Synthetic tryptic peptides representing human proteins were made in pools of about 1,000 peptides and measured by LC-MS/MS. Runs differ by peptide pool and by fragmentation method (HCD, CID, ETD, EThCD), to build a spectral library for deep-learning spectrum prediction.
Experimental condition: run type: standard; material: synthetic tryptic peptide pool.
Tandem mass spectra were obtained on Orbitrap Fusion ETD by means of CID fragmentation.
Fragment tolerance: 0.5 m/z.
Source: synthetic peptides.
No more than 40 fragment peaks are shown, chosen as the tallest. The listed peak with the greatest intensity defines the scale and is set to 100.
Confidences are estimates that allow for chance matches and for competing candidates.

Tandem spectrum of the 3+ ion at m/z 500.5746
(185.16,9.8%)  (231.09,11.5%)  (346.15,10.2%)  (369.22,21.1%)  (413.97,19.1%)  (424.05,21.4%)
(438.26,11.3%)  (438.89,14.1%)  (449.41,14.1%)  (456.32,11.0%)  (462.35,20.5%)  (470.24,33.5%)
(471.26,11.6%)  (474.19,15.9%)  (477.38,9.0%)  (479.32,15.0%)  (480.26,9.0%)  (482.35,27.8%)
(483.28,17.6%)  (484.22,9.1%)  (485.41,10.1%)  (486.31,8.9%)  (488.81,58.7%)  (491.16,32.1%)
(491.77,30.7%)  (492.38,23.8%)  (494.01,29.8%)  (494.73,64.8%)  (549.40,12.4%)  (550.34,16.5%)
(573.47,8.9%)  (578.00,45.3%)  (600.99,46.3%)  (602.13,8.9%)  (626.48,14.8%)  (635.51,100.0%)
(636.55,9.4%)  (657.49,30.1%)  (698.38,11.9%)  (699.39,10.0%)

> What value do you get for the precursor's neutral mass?
Multiplying (m/z − 1.00728) by 3 gives a neutral mass of 1498.702 Da.

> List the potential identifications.
DDDGVTAKDLTGHR
Est. probability: 0.99

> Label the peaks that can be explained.
y3	369.22
y3^2	185.16
y4	470.24
y6	698.38
y7^2	413.97
y8^2	449.41
y10^2	549.40
y11^2	578.00
y12^2	635.51
b2	231.09
b3	346.15
precursor-18^3	494.73
y4+i	471.26